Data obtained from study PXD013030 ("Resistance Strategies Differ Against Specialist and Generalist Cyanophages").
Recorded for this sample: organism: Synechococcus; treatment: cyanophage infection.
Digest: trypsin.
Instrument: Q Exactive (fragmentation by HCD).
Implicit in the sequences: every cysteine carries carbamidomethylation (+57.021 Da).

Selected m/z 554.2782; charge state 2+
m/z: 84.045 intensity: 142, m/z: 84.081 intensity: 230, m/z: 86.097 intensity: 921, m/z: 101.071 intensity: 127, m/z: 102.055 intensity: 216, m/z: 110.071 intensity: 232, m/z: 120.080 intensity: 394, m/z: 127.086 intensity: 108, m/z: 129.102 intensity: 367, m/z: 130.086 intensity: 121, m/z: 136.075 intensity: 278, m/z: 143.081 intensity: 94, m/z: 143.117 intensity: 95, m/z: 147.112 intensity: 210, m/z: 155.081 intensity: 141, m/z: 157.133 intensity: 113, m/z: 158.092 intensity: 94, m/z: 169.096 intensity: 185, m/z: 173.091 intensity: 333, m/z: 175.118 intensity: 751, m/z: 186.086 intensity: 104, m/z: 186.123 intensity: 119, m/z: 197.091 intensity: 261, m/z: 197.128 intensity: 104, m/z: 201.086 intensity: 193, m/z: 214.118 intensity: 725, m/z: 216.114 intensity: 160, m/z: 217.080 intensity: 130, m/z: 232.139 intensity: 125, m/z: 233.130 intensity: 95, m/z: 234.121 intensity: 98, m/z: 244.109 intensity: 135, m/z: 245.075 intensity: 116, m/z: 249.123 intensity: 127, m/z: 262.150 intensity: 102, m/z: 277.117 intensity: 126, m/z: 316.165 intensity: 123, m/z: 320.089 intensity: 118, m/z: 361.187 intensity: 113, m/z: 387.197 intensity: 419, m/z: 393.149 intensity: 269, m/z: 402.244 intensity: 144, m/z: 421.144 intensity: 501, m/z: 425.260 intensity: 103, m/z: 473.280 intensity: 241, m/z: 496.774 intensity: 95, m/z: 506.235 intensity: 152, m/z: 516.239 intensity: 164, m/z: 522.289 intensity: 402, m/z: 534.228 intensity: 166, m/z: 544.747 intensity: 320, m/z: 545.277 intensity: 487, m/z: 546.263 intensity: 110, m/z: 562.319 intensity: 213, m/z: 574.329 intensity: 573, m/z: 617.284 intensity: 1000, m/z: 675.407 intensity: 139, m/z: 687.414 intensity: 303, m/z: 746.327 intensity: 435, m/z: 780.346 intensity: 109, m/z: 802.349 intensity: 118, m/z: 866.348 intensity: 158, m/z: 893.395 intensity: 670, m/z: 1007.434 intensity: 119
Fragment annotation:
* 175.12 = y1
* 232.14 = y2
* 402.24 = y4
* 473.28 = y5
* 574.33 = y6
* 687.41 = y7
* 421.14 = b4
* 534.23 = b5
* 158.09 = y1-NH3
* 84.05 = a1
* 393.15 = a4
* 506.24 = a5
* 545.28 = precursor-H2O^2+
* 86.10 = immonium L/I
* 101.07 = immonium Q
* 110.07 = immonium H
Candidates:
* [Gln->pyro-Glu]-QDGHLTAAVGR	high, 99%
Mods: cyclisation to pyroglutamate on the N-terminus
Chemical formula: C46H74N16O16
Mass error: -4.5 ppm
Share of listed intensity explained: 33%
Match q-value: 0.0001
Residues whose order the peaks leave open: Q1-H4, A8-V9